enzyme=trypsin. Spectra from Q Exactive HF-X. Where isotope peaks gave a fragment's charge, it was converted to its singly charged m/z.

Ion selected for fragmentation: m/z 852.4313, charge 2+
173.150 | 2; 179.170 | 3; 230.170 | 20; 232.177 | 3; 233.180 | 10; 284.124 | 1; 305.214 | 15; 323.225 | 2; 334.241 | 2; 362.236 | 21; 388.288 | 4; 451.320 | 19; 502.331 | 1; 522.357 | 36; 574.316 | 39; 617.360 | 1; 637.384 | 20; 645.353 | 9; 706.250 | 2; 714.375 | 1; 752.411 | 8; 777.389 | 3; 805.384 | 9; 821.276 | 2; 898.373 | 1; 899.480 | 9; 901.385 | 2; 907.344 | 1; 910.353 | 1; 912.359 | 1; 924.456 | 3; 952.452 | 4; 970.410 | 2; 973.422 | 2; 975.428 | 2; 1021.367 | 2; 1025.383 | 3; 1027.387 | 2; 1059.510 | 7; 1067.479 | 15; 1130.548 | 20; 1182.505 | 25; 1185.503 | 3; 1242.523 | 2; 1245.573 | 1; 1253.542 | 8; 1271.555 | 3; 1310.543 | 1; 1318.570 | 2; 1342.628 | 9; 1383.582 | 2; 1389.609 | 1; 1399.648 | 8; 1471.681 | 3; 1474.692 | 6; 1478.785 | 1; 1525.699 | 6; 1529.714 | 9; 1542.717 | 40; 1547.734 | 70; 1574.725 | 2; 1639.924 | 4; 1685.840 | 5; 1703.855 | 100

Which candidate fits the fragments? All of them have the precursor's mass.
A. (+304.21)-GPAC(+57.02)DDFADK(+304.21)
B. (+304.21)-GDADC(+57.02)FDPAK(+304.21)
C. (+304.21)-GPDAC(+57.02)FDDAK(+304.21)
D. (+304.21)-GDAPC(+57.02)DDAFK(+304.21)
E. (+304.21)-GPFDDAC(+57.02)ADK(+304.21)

Answer: C ((+304.21)-GPDAC(+57.02)FDDAK(+304.21)). Matched b and y fragment ions: 9 for A, 7 for B, 17 for C, 8 for D and 7 for E.

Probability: 99%
Assignments: internal PDA 284.124, whole tag 305.214, a1 334.241, b1 362.236, y1 451.320, y2 522.357, b3 574.316, a4 617.360, y3 637.384, b4 645.353, internal PDAC(+57.02)FD 706.250, y4 752.411, a5 777.389, b5 805.384, y5 899.480, a6 924.456, b6 952.452, y6 1059.510, b7 1067.479, y7 1130.548, b8 1182.505, y8 1245.573, b9 1253.542, y9 1342.628, precursor 1703.855